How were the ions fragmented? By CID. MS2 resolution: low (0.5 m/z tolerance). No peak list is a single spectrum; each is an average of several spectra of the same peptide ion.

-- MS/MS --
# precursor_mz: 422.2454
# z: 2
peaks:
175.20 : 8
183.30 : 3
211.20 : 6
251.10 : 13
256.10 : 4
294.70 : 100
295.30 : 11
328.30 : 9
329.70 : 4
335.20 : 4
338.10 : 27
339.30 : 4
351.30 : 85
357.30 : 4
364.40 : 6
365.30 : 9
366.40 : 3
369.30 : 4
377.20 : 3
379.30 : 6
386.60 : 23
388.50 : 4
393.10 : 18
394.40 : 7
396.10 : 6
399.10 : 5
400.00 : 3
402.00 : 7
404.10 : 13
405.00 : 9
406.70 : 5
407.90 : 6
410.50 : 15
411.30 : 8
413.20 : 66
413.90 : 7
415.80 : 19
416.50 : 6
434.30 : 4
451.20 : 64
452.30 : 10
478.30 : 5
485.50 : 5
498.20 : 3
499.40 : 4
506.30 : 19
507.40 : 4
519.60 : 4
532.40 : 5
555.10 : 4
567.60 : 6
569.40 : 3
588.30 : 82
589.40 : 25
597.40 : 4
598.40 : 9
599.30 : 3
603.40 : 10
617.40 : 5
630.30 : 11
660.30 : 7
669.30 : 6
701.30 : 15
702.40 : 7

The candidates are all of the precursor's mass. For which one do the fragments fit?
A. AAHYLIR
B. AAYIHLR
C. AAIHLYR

Choice C, AAIHLYR.

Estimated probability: 0.99
Fragment matches:
175.20,y1
256.10,b3
294.70,y4^2
338.10,y2
351.30,y5^2
386.60,y6^2
393.10,b4
413.20,p-H2O^2
451.20,y3
452.30,y3+i
478.30,a5
506.30,b5
507.40,b5+i
588.30,y4
589.40,y4+i
669.30,b6
701.30,y5
702.40,y5+i